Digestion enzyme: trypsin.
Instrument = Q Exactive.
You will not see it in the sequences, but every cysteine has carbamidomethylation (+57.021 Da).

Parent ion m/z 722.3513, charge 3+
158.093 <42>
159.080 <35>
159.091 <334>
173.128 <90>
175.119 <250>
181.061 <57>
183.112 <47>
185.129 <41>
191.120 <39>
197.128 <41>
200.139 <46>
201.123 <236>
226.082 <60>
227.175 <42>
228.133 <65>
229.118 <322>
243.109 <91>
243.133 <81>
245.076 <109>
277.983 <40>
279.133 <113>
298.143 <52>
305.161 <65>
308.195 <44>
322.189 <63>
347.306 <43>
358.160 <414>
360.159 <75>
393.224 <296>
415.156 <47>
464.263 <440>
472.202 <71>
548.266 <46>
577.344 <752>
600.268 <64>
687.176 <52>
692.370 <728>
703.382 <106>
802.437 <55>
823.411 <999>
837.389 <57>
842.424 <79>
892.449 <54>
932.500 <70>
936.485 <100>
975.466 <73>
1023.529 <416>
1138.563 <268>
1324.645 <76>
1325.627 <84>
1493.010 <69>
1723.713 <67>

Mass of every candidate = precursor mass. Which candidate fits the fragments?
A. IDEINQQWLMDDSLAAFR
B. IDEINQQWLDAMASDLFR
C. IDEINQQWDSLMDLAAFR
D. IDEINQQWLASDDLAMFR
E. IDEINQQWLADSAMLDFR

Select C (IDEINQQWDSLMDLAAFR). How many b and y ions match? 9 for A, 6 for B, 13 for C, 6 for D and 6 for E.

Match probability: 99%
Assignments:
- 158.093: y1-NH3
- 159.091: immonium W
- 175.119: y1
- 185.129: int(LA)
- 200.139: int(IN-CO)
- 201.123: a2
- 228.133: int(IN)
- 229.118: b2
- 243.109: int(NQ)
- 243.133: int(EI)
- 245.076: int(DE)
- 305.161: y2-NH3
- 322.189: y2
- 358.160: b3
- 360.159: int(LMD)
- 393.224: y3
- 464.263: y4
- 472.202: int(DEIN)
- 577.344: y5
- 692.370: y6
- 823.411: y7
- 936.485: y8
- 1023.529: y9
- 1138.563: y10
- 1324.645: y11